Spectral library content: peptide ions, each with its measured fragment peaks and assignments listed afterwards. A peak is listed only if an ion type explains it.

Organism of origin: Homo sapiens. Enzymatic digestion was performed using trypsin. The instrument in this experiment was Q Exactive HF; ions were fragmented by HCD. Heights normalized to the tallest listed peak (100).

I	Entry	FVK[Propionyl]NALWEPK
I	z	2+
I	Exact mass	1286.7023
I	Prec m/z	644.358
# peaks
102.0555;6(immonium E)  120.0814;100(immonium F)  129.1027;26(y(1)-H2O)  130.0866;6(y(1)-NH3)  147.1130;16(y(1))  159.0921;6(immonium W)  219.1497;84(a(2))  226.1552;10(y(2)-H2O)
244.1661;81(y(2))  247.1440;16(b(2))  284.1976;8(int(VK[Propionyl]))  299.1718;22(int(K[Propionyl]N))  316.1289;6(int(WE))  355.1983;27(y(3)-H2O)  370.2100;13(int(K[Propionyl]NA))  373.2101;10(y(3))
431.2657;14(b(3))  483.2935;11(int(K[Propionyl]NAL))  485.2496;8(int(NALW))  521.2914;10(y(8)++)  559.2892;18(y(4))  599.3193;7(b(5)-NH3)  616.3446;7(b(5))  672.3764;13(y(5))
743.4081;20(y(6))  857.4522;43(y(7))  1041.5751;54(y(8))  1140.6403;6(y(9))
Certainty: 90%

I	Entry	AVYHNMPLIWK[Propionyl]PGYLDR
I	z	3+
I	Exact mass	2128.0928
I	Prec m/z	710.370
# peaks
159.0918;21(immonium W)  175.1193;23(y(1))  201.1253;7(int(LD-CO))  229.1194;5(int(LD))  360.6881;15(y(6)++)  566.2958;5(y(4))  585.2817;7(b(5))  623.3154;10(y(5))
702.3654;6(y(6)-H2O)  716.3149;21(b(6))  720.3687;100(y(6))  904.4918;11(y(7))  926.4453;15(b(8))  1011.5415;5(a(9))  1039.5480;14(b(9))  1090.5695;16(y(8))
1186.6316;4(y(9)-NH3)  1225.6243;8(b(10))
Certainty: 90%